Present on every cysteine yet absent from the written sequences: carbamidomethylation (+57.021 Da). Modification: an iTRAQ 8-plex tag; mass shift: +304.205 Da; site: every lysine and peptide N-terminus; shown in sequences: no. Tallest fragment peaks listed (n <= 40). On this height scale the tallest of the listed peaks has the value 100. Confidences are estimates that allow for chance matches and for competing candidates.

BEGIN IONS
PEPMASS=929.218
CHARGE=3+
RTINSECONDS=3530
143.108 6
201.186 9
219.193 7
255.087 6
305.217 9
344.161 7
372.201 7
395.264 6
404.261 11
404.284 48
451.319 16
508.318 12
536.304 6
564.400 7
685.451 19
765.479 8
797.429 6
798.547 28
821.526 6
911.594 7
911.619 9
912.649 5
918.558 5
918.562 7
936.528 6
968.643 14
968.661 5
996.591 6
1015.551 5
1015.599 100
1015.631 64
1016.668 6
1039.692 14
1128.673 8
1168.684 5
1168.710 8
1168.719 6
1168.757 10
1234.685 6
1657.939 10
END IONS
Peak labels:
internal PIAL 395.264
b1 404.284
y1 451.319
y6(2+) 508.318
y2 564.400
b4 685.451
b5 798.547
b6 911.619
y5 918.558
b7 968.643
y6 1015.599
b8 1039.692
y7 1128.673
b9 1168.719
b13 1657.939
Rank 1: VPIALLGAEVDQFLPPEQLK, probability 99%
Modifications: only the fixed ones | Matched intensity: 57% | Backbone bonds with an ion: 12 of 19 | Observed mass: 2784.632 Da

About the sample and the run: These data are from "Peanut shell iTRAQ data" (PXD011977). The sample originates from Arachis hypogaea. Recorded for this sample: run type: fraction series; material: shell; extract: high-pH reversed-phase peptide fraction; itraq channels: mixed treatment conditions. Cleaved with trypsin. Mass spectrometer used: TripleTOF 5600.